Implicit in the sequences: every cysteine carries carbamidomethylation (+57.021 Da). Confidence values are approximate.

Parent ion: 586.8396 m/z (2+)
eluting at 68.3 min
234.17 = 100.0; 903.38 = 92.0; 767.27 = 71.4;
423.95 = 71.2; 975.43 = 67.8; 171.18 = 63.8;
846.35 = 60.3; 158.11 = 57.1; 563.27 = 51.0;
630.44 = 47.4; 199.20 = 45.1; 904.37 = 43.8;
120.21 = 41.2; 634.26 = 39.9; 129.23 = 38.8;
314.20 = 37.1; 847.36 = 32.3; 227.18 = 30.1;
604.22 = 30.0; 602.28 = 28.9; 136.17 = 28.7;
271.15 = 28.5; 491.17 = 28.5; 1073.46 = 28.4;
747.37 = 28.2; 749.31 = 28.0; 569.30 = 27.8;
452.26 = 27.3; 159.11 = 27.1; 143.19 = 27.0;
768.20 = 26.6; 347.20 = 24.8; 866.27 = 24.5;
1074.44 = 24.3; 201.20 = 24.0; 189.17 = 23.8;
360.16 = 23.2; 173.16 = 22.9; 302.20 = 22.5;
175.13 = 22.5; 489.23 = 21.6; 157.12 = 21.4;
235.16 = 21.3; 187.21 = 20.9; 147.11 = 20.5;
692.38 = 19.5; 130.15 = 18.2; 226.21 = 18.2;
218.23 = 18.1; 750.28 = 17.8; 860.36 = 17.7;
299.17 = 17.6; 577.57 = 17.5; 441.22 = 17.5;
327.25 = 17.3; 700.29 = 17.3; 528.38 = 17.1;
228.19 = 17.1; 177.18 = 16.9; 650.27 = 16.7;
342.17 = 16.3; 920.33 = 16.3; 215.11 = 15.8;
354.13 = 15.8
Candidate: VGLGPFLENVK (firm)
Mass error: +3.9 ppm
Taxon: Exaiptasia diaphana
Precursor neutral mass: 1171.665 Da
Annotated peaks: y1 = 147.11, b2 = 157.12, a4 = 299.17, y3-H2O = 342.17, y3 = 360.16, y7++ = 423.95, y8++ = 452.26, y4 = 489.23, y5 = 602.28, y6 = 749.31, y6 isotope = 750.28, y7 = 846.35, y7 isotope = 847.36, y8 = 903.38, y8 isotope = 904.37, y10 = 1073.46, y10 isotope = 1074.44

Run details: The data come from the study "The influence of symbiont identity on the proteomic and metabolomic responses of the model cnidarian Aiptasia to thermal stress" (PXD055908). Species: Exaiptasia diaphana. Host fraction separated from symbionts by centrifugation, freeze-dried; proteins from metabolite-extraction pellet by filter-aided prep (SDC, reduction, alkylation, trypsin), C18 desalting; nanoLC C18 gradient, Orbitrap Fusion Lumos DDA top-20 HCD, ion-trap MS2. The enzyme used for digestion was trypsin. Instrument used: Orbitrap Fusion Lumos. Fragmentation used: HCD. Low-resolution MS/MS; allow 0.5 m/z on fragment masses.